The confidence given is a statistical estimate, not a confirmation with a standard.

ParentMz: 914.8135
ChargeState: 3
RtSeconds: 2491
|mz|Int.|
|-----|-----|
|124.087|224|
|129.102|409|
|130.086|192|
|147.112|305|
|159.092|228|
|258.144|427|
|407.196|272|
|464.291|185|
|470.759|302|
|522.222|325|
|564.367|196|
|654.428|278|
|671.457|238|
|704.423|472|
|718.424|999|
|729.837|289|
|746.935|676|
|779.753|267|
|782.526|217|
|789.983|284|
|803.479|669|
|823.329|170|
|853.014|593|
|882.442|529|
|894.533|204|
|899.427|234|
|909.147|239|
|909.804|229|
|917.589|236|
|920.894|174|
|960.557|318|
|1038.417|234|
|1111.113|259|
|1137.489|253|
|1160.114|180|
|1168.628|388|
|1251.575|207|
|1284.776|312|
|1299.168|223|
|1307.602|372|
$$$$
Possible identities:
1) RGILTLKYPIEHGIITNWDDMEK (highly likely, 90%)
PTMs: none
Calculated monoisotopic mass: 2741.4211 Da
Precursor mass error: -0.9 ppm
Share of listed intensity explained: 49%
Bond coverage: 9 of 22
Neutral mass: 2741.419 Da
Order taken from the database: R1-L6, P9-E11, H12-I15, T16-N17, W18-D19, M21-E22
Assigned peaks: [(129.102, "y1-18"), (130.086, "y1-17"), (147.112, "y1"), (159.092, "imm W"), (258.144, "y2-18"), (407.196, "y3"), (464.291, "b8-18^2+"), (522.222, "y4"), (654.428, "b6"), (729.837, "y12^2+"), (782.526, "b7"), (823.329, "y6"), (853.014, "b15^2+"), (894.533, "b16-18^2+"), (899.427, "y15^2+"), (909.147, "p-17^3+"), (960.557, "b17^2+"), (1038.417, "y8"), (1111.113, "b19^2+"), (1160.114, "b20-17^2+"), (1168.628, "b20^2+"), (1284.776, "b11")]

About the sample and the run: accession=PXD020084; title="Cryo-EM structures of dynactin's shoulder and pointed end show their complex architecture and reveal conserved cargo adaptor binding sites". The biological material was derived from Homo sapiens. Sample details: run type: fraction series; material: purified dynactin complex from brain; treatment: BS3 crosslinking; dose: 1.5 mM BS3; time: 2 hours crosslinking at 4 °C; extract: peptide size exclusion crosslink enrichment; fraction: SEC fraction 10. The enzyme used for digestion was trypsin. MS used: Orbitrap Fusion Lumos.